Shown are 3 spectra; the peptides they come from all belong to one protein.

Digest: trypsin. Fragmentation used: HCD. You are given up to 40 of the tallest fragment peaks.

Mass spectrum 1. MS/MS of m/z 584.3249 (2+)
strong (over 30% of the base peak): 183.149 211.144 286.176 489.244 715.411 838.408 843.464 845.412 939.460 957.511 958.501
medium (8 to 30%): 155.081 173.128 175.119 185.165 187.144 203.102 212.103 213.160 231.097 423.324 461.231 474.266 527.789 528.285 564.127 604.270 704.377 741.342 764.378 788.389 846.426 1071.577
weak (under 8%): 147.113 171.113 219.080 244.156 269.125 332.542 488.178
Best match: LPNGAGALGIER (0.90)
Fragment assignments:
mz,ion
183.149,a2
957.511,y10
211.144,b2
843.464,y9
715.411,y7
527.789,y11²⁺
175.119,y1
474.266,y4
269.125,int. PNG

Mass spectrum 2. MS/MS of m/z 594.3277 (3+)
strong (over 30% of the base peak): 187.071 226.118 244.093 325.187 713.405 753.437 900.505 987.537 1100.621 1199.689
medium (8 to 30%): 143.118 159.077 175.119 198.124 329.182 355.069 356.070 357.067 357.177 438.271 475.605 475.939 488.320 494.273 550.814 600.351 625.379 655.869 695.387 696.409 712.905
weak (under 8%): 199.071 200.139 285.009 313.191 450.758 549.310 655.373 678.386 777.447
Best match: DAGIPQVLSFGAHSLLR (0.99)
Fragment assignments:
mz,ion
244.093,b3
226.118,int. PQ
987.537,y9
1100.621,y10
187.071,b2
325.187,int. PQV
1199.689,y11
753.437,y7
713.405,y13²⁺ iso1
900.505,y8
712.905,y13²⁺
329.182,a4
159.077,a2
198.124,int. PQ-CO
625.379,y5
488.320,y4
550.814,y10²⁺
655.869,y12-NH3²⁺
696.409,y6
438.271,int. IPQV
175.119,y1
600.351,y11²⁺
494.273,y9²⁺
357.177,b4
655.373,y12-H2O²⁺
313.191,y5²⁺
450.758,y8²⁺

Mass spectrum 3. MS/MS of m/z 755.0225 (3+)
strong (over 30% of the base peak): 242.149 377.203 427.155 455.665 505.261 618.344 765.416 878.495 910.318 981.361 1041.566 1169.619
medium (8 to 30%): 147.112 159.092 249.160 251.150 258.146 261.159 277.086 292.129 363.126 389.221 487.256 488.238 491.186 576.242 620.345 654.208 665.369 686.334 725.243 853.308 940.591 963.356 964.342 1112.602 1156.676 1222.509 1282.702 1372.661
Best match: M[+15.9949]EFDDAQGALGAYLFLQTEK (0.99)
Fragment assignments:
mz,ion
765.416,y6
1169.619,y10
878.495,y7
981.361,b9
1041.566,y8
618.344,y5
910.318,b8
377.203,y3
242.149,int. LQ
505.261,y4
654.208,b5
725.243,b6
488.238,y4-NH3
147.112,y1
277.086,b2
1282.702,y11
853.308,b7
1222.509,b12
1112.602,y9
963.356,b9-H2O
261.159,int. LF
292.129,int. GAY
389.221,int. FLQ
964.342,b9-NH3
487.256,y4-H2O
258.146,y2-H2O

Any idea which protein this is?
Outer membrane protein beta-barrel domain-containing protein (Bd3340, Q6MI35, Bdellovibrio bacteriovorus).

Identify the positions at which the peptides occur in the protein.
MEFDDAQGALGAYLFLQTEK (47-66), DAGIPQVLSFGAHSLLR (68-84), LPNGAGALGIER (127-138).

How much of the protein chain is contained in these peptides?
Coverage by residue: 49 of 164 (30%).